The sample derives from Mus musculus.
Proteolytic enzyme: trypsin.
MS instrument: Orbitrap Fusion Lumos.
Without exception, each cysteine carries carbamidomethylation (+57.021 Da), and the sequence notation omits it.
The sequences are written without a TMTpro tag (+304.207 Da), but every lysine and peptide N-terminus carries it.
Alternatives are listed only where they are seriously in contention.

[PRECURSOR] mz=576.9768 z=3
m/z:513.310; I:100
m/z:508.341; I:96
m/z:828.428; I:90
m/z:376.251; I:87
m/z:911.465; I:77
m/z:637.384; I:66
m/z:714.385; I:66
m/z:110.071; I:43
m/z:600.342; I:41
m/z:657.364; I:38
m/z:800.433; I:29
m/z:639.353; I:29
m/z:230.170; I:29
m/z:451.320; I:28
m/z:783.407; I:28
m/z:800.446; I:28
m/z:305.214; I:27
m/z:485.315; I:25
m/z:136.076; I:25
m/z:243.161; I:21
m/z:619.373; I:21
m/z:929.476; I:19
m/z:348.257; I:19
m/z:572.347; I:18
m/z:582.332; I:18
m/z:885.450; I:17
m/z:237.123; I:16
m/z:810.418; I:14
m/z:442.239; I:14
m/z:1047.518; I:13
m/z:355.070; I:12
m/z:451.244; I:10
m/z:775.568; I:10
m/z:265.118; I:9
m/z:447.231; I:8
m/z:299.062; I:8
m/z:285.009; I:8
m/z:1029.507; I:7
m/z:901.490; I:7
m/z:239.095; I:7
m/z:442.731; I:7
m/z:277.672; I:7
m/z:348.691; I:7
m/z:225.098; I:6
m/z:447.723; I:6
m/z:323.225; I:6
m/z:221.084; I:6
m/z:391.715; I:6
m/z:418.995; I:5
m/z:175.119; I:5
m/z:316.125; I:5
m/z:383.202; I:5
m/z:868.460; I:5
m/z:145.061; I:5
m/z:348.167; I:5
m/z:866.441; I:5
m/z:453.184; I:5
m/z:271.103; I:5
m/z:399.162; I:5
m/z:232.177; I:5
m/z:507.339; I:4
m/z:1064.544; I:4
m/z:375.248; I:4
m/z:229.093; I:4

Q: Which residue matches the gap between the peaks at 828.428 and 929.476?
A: Gap: 101.048 | Match: threonine (T) | Residue mass: 101.048

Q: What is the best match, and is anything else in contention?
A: AHSGGNTYEGK, 99%

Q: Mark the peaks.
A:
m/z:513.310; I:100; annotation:b2
m/z:508.341; I:96; annotation:y2
m/z:828.428; I:90; annotation:b6
m/z:376.251; I:87; annotation:b1
m/z:911.465; I:77; annotation:b7-H2O
m/z:637.384; I:66; annotation:y3
m/z:714.385; I:66; annotation:b5
m/z:110.071; I:43; annotation:immonium H
m/z:600.342; I:41; annotation:b3
m/z:657.364; I:38; annotation:b4
m/z:800.433; I:29; annotation:a6
m/z:639.353; I:29; annotation:b4-H2O
m/z:230.170; I:29; annotation:unassigned
m/z:451.320; I:28; annotation:y1
m/z:783.407; I:28; annotation:unassigned
m/z:800.446; I:28; annotation:y4
m/z:305.214; I:27; annotation:intact tag
m/z:485.315; I:25; annotation:a2
m/z:136.076; I:25; annotation:immonium Y
m/z:243.161; I:21; annotation:unassigned
m/z:619.373; I:21; annotation:y3-H2O
m/z:929.476; I:19; annotation:b7
m/z:348.257; I:19; annotation:a1
m/z:572.347; I:18; annotation:a3
m/z:582.332; I:18; annotation:b3-H2O
m/z:885.450; I:17; annotation:unassigned
m/z:237.123; I:16; annotation:int(TY-CO)
m/z:810.418; I:14; annotation:b6-H2O
m/z:442.239; I:14; annotation:unassigned
m/z:1047.518; I:13; annotation:unassigned
m/z:355.070; I:12; annotation:unassigned
m/z:451.244; I:10; annotation:unassigned
m/z:775.568; I:10; annotation:unassigned
m/z:265.118; I:9; annotation:int(TY)
m/z:447.231; I:8; annotation:unassigned
m/z:299.062; I:8; annotation:unassigned
m/z:285.009; I:8; annotation:unassigned
m/z:1029.507; I:7; annotation:unassigned
m/z:901.490; I:7; annotation:y5
m/z:239.095; I:7; annotation:unassigned
m/z:442.731; I:7; annotation:unassigned
m/z:277.672; I:7; annotation:unassigned
m/z:348.691; I:7; annotation:b5-H2O^2
m/z:225.098; I:6; annotation:int(HS)
m/z:447.723; I:6; annotation:unassigned
m/z:323.225; I:6; annotation:unassigned
m/z:221.084; I:6; annotation:unassigned
m/z:391.715; I:6; annotation:unassigned
m/z:418.995; I:5; annotation:unassigned
m/z:175.119; I:5; annotation:unassigned
m/z:316.125; I:5; annotation:int(SGGN)
m/z:383.202; I:5; annotation:unassigned
m/z:868.460; I:5; annotation:unassigned
m/z:145.061; I:5; annotation:int(SG)
m/z:348.167; I:5; annotation:unassigned
m/z:866.441; I:5; annotation:unassigned
m/z:453.184; I:5; annotation:unassigned
m/z:271.103; I:5; annotation:unassigned
m/z:399.162; I:5; annotation:unassigned
m/z:232.177; I:5; annotation:unassigned
m/z:507.339; I:4; annotation:unassigned
m/z:1064.544; I:4; annotation:unassigned
m/z:375.248; I:4; annotation:unassigned
m/z:229.093; I:4; annotation:int(GGN)

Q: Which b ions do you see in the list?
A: b1, b2, b3, b4, b5, b6 and b7.

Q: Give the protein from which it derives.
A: Paternally-expressed gene 3 protein (Peg3, Q3URU2), residues 704 to 714.